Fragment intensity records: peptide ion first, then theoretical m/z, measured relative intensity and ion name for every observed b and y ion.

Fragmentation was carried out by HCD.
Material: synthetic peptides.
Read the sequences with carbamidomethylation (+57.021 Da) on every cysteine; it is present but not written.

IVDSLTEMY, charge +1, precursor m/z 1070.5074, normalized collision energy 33
182.08 200 y1
213.16 733 b2
313.12 480 y2
328.19 733 b3
415.22 999 b4
442.16 53 y3
528.30 146 b5
543.21 40 y4
629.35 253 b6
758.39 213 b7

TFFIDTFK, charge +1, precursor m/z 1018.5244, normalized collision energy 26
249.12 140 b2
294.18 120 y2
395.23 999 y3
396.19 629 b3
509.28 210 b4
510.26 919 y4
623.34 490 y5
624.30 340 b5
725.35 569 b6
770.41 470 y6
872.42 350 b7

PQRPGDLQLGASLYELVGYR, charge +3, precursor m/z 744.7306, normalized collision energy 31
175.12 120 y1
226.12 60 b2
326.16 110 b6++
338.18 40 y2
382.22 190 b3
382.71 110 b7++
395.20 280 y3
446.74 689 b8++
450.23 30 y7++
494.27 290 y4
503.28 190 b9++
531.79 250 b10++
567.31 180 b11++
607.36 340 y5
651.32 220 b6
667.36 270 b13++
736.40 509 y6
748.90 60 b14++
764.40 260 b7
813.42 120 b15++
892.46 490 b8
899.46 999 y7
1004.04 60 y18++
1005.55 100 b9
1012.55 290 y8
1062.57 90 b10
1099.58 410 y9
1133.61 90 b11
1170.62 150 y10
1220.64 70 b12
1227.64 539 y11
1333.72 40 b13
1340.72 150 y12

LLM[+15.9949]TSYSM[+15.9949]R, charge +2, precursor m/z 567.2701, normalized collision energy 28
175.12 50 y1
227.18 509 b2
322.15 40 y2
374.21 240 b3
409.19 180 y3
454.19 549 y7++
475.26 50 b4
510.73 370 y8++
562.29 10 b5
572.25 300 y4
659.28 490 y5
760.33 999 y6
907.36 999 y7
1020.45 70 y8

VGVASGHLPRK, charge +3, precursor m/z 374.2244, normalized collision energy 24
157.10 90 b2
256.17 10 b3
325.71 30 y5++
354.22 30 y6++
397.74 130 y7++
400.27 110 y3
433.25 330 y8++
482.79 220 y9++
511.30 999 y10++
513.35 60 y4
650.41 20 y5
707.43 30 y6
794.46 50 y7
865.50 50 y8

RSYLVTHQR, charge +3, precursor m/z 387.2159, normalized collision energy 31
175.12 220 y1
220.62 300 y3++
244.14 40 b2
271.15 210 y4++
303.18 280 y2
320.68 20 y5++
360.71 20 b6++
407.20 709 b3
440.24 589 y3
520.29 999 b4
541.28 919 y4
619.36 250 b5
640.35 170 y5
720.40 60 b6

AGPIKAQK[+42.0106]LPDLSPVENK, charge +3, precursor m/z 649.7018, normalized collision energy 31
129.07 20 b2
147.11 20 y1
226.12 50 b3
261.16 80 y2
293.66 20 y5++
339.20 60 b4
390.20 50 y3
418.75 220 b8++
467.30 40 b5
475.30 40 b9++
489.27 20 y4
499.76 380 y9++
538.33 60 b6
556.30 10 y10++
586.32 370 y5
666.39 100 b7
673.35 220 y6
786.44 220 y7
836.50 390 b8
901.46 150 y8
910.02 10 y16++
949.58 240 b9
998.52 999 y9
1111.60 40 y10

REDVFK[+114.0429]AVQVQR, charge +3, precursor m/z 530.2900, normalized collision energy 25
175.12 50 y1
265.66 10 y4++
303.18 40 y2
315.19 20 y5++
401.18 30 b3
402.25 90 y3
445.23 90 b6++
471.78 50 y7++
480.75 80 b7++
500.25 100 b4
530.28 999 b8++
545.31 20 y8++
594.31 40 b9++
629.37 200 y5
643.85 20 b10++
647.31 180 b5
700.41 240 y6
889.45 40 b6
942.55 20 y7
960.49 40 b7

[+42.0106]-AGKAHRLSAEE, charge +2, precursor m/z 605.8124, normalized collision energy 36
148.06 330 y1
171.08 50 b2
277.10 80 y2
299.17 140 b3
332.19 130 b6++
348.14 30 y3
370.21 410 b4
388.73 90 b7++
421.21 50 y7++
432.25 280 b8++
435.17 20 y4
456.73 50 y8++
467.76 240 b9++
507.27 90 b5
520.78 90 y9++
532.29 400 b10++
549.29 200 y10++
663.37 110 b6
704.36 260 y6
776.45 40 b7
841.42 689 y7
863.48 50 b8
912.45 999 y8
934.52 70 b9
1040.55 40 y9
1063.56 50 b10
1097.57 80 y10

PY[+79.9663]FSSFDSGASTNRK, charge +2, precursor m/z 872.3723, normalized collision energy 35
341.09 999 b2
417.26 50 y3
488.16 280 b3
575.19 140 b4
605.34 60 y5
733.40 150 y7
820.43 430 y8
935.45 240 y9
1082.52 170 y10
1169.55 240 y11
1256.59 230 y12
1403.66 240 y13

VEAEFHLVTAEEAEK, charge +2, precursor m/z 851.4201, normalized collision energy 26
147.11 333 y1
229.12 333 b2
276.16 222 y2
300.16 333 b3
347.19 333 y3
429.20 222 b4
563.79 333 y10++
576.27 222 b5
613.81 111 b11++
637.32 333 y11++
676.31 111 y6
701.85 222 y12++
713.33 555 b6
737.36 777 y13++
777.36 555 y7
778.37 222 b14++
801.89 222 y14++
826.41 333 b7
876.43 999 y8
925.48 555 b8
989.51 777 y9
1026.53 111 b9
1126.57 777 y10
1226.61 222 b11
1273.64 222 y11
1426.68 222 b13

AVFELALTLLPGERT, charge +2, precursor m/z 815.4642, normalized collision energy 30
171.11 60 b2
276.17 50 y2
318.18 100 b3
447.22 180 b4
462.23 30 y4
559.28 999 y5
631.34 180 b6
672.37 430 y6
744.43 70 b7
785.45 290 y7
845.48 40 b8
886.50 450 y8
958.56 10 b9
999.58 290 y9
1070.62 290 y10
1071.64 110 b10
1183.70 100 y11
1312.75 40 y12
1459.82 20 y13

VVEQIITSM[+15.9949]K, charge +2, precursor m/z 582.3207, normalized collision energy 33
147.11 120 y1
199.14 909 b2
294.15 210 y2
298.16 20 y5++
328.19 160 b3
381.18 470 y3
456.25 170 b4
482.23 999 y4
532.79 10 y9++
569.33 80 b5
595.31 839 y5
682.41 20 b6
708.40 549 y6
836.45 280 y7
965.50 759 y8
1064.57 120 y9

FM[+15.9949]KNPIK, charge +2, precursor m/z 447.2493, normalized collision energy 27
147.11 889 y1
260.20 110 y2
295.11 220 b2
300.20 40 y5++
317.65 130 b5++
357.25 400 y3
373.72 609 y6++
423.21 100 b3
471.29 340 y4
537.25 310 b4
599.39 999 y5
634.30 160 b5
746.42 230 y6
747.39 450 b6